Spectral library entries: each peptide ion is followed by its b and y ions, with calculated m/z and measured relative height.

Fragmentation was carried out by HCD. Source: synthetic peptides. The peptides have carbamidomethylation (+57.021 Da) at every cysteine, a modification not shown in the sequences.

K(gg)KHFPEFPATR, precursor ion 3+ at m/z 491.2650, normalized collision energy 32
(175.119,7.0) y1,
(222.632,24.0) y4^2,
(254.653,1.0) b3^2,
(276.167,3.0) y2,
(296.166,4.0) y5^2,
(328.187,3.0) b4^2,
(347.204,12.0) y3,
(371.240,6.0) b2,
(376.714,3.0) b5^2,
(409.214,24.0) y7^2,
(441.235,15.0) b6^2,
(444.257,100.0) y4,
(482.748,3.0) y8^2,
(508.299,9.0) b3,
(514.769,7.0) b7^2,
(551.277,3.0) y9^2,
(591.325,45.0) y5,
(598.814,1.0) b9^2,
(655.367,19.0) b4,
(720.367,23.0) y6,
(817.420,43.0) y7,
(881.463,6.0) b6,
(964.489,4.0) y8,
(1028.531,3.0) b7,
(1101.548,1.0) y9

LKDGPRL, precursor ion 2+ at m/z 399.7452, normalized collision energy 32
(132.102,2.0) y1,
(242.186,5.0) b2,
(343.203,24.0) y6^2,
(357.213,3.0) b3,
(385.256,3.0) y3,
(442.277,100.0) y4,
(557.304,90.0) y5,
(685.399,23.0) y6

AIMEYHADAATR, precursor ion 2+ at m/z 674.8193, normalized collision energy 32
(175.119,13.0) y1,
(185.128,48.0) b2,
(276.167,3.0) y2,
(316.169,17.0) b3,
(347.204,4.0) y3,
(371.186,43.0) y7^2,
(418.241,56.0) y4,
(445.212,20.0) b4,
(452.717,35.0) y8^2,
(517.239,16.0) y9^2,
(533.268,32.0) y5,
(582.759,88.0) y10^2,
(604.305,88.0) y6,
(608.275,4.0) b5,
(639.301,13.0) y11^2,
(741.364,100.0) y7,
(745.334,7.0) b6,
(816.371,5.0) b7,
(904.427,82.0) y8,
(931.398,6.0) b8,
(1002.435,5.0) b9,
(1033.470,53.0) y9,
(1164.510,63.0) y10

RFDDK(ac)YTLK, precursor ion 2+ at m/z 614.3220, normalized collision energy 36
(147.113,62.0) y1,
(260.197,30.0) y2,
(304.177,4.0) b2,
(352.672,10.0) b5^2,
(361.245,16.0) y3,
(419.204,26.0) b3,
(434.203,2.0) b6^2,
(484.727,29.0) b7^2,
(524.308,4.0) y4,
(534.231,89.0) b4,
(694.413,10.0) y5,
(704.336,100.0) b5,
(809.440,3.0) y6,
(867.400,42.0) b6,
(968.447,44.0) b7,
(1071.536,3.0) y8,
(1081.531,14.0) b8

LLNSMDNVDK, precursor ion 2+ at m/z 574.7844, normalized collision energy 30
(147.113,22.0) y1,
(227.175,29.0) b2,
(262.140,8.0) y2,
(341.218,5.0) b3,
(361.208,3.0) y3,
(428.250,2.0) b4,
(475.251,9.0) y4,
(518.242,4.0) y9^2,
(590.278,13.0) y5,
(721.319,14.0) y6,
(808.351,30.0) y7,
(922.393,100.0) y8,
(1035.478,15.0) y9

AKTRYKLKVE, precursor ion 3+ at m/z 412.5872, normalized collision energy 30
(148.060,26.0) y1,
(200.139,7.0) b2,
(229.148,1.0) b4^2,
(247.129,11.0) y2,
(374.727,2.0) b6^2,
(375.224,7.0) y3,
(457.288,2.0) b4,
(468.287,3.0) y7^2,
(488.308,4.0) y4,
(495.316,12.0) b8^2,
(518.811,100.0) y8^2,
(544.851,10.0) b9^2,
(582.859,34.0) y9^2,
(616.403,1.0) y5,
(748.446,2.0) b6,
(861.531,4.0) b7

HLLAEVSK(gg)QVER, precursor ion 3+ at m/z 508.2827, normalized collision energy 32
(175.119,34.0) y1,
(251.150,46.0) b2,
(266.148,2.0) y4^2,
(304.162,29.0) y2,
(332.195,12.0) b6^2,
(364.234,14.0) b3,
(387.217,13.0) y5^2,
(403.230,80.0) y3,
(430.733,18.0) y6^2,
(435.271,31.0) b4,
(480.267,7.0) y7^2,
(531.289,100.0) y4,
(564.314,86.0) b5,
(580.307,6.0) y9^2,
(663.382,43.0) b6,
(750.414,14.0) b7,
(773.426,29.0) y5,
(860.458,49.0) y6,
(959.527,9.0) y7,
(1088.569,6.0) y8

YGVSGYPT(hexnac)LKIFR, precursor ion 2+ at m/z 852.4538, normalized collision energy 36
(175.119,14.0) y1,
(221.092,55.0) b2,
(320.160,12.0) b3,
(322.187,15.0) y2,
(407.193,5.0) b4,
(435.271,10.0) y3,
(464.214,10.0) b5,
(563.366,15.0) y4,
(627.277,5.0) b6,
(676.450,11.0) y5,
(1077.630,100.0) y7,
(1240.694,5.0) y8,
(1297.715,18.0) y9,
(1384.747,28.0) y10,
(1483.816,20.0) y11

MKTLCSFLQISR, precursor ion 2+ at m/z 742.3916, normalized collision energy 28
(175.119,7.0) y1,
(260.143,51.0) b2,
(262.151,11.0) y2,
(361.190,22.0) b3,
(375.235,8.0) y3,
(474.274,11.0) b4,
(503.294,13.0) y4,
(505.758,3.0) y8^2,
(616.378,10.0) y5,
(634.305,7.0) b5,
(676.871,27.0) y11^2,
(721.337,4.0) b6,
(763.446,12.0) y6,
(850.478,37.0) y7,
(868.406,3.0) b7,
(981.490,5.0) b8,
(1010.509,61.0) y8,
(1109.548,4.0) b9,
(1123.593,40.0) y9,
(1222.632,4.0) b10,
(1224.641,100.0) y10,
(1309.664,2.0) b11,
(1352.735,2.0) y11

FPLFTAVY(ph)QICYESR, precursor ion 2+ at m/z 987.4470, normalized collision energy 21
(175.119,7.0) y1,
(245.128,14.0) b2,
(262.151,16.0) y2,
(358.213,30.0) b3,
(391.194,8.0) y3,
(505.281,54.0) b4,
(554.257,33.0) y4,
(606.329,45.0) b5,
(677.366,41.0) b6,
(714.288,84.0) y5,
(776.434,60.0) b7,
(808.844,37.0) y12^2,
(827.372,16.0) y6,
(865.386,28.0) y13^2,
(913.913,49.0) y14^2,
(955.430,40.0) y7,
(1019.464,16.0) b8,
(1198.460,100.0) y8,
(1260.606,34.0) b10,
(1297.528,62.0) y9,
(1368.565,86.0) y10,
(1420.637,11.0) b11,
(1469.613,77.0) y11,
(1616.682,35.0) y12

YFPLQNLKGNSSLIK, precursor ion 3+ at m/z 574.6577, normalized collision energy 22
(311.139,14.0) b2,
(601.349,2.0) y11^2,
(657.891,2.0) y12^2,
(706.417,100.0) y13^2,
(779.951,2.0) y14^2